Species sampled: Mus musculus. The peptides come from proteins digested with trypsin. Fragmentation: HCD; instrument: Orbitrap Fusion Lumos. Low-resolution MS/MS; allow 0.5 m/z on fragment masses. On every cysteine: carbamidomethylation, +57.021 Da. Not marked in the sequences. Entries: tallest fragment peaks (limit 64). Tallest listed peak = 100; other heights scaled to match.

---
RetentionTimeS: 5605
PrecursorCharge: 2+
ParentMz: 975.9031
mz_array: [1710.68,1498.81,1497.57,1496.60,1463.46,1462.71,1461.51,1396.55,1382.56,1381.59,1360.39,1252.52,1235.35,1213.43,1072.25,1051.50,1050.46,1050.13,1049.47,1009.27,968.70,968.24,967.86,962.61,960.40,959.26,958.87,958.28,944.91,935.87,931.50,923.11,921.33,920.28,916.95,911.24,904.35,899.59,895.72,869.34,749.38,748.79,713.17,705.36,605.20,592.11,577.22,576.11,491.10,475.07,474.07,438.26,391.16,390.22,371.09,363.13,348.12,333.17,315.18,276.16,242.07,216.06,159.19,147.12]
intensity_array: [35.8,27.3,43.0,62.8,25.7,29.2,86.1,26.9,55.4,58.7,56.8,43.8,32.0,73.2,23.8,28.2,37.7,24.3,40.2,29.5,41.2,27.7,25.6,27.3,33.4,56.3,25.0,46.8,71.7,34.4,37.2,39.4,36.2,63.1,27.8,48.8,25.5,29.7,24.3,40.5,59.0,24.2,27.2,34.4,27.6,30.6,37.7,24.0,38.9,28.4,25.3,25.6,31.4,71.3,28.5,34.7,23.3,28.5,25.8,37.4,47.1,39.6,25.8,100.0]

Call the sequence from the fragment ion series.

The neutral mass of the precursor (m/z 975.9031, 2+) is 1949.792 Da.

Take water plus a proton (19.018) as the start and read the y series from the C-terminus:
y1 147.12: +128.10 = K/Q
y2 333.17: +186.05 = W
y3 390.22: +57.05 = G
y4 576.11: +185.89 = W
y5 705.36: +129.25 = E
y7 920.28: +214.92 = a gap, perhaps K/Q + S, or N + T
y8 1049.47: +129.19 = E
Difference between MH+ and the last y ion: 901.33 = residues left unassigned

b ladder (N-terminus first), start = proton (1.007):
b2 216.06: +215.05 = a gap, perhaps K/Q + S, or N + T
b3 363.13: +147.07 = a mass that would fit F, or M(+15.99)
b4 491.10: +127.97 = K/Q
b5 592.11: +101.01 = T

Across the two ladders, b 592.11 to the complement of y 1049.47: 310.23 = a gap, perhaps F + Y, or M(+15.99) + Y

Combined: {215.05}{147.07}(K/Q)T{310.23}E{214.92}EWGW(K/Q). These steps give only the mass of each gap.

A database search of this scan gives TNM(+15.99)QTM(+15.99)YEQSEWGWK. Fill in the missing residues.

215.05 = TN (calculated 215.091)
147.07 = M(+15.99) (calculated 147.035)
310.23 = M(+15.99)Y (calculated 310.099)
214.92 = QS (calculated 215.091)
Whole peptide: calculated 1949.792 Da, measured 1949.792.

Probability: 99%
Marked peaks: {"147.12": "y1", "390.22": "y3", "920.28": "y7", "1049.47": "y8", "216.06": "b2", "491.10": "b4", "921.33": "y7 isotope", "363.13": "b3", "705.36": "y5", "592.11": "b5", "333.17": "y2", "315.18": "y2-H2O", "159.19": "imm(W)", "967.86": "precursor-NH3++", "474.07": "b4-NH3", "576.11": "y4"}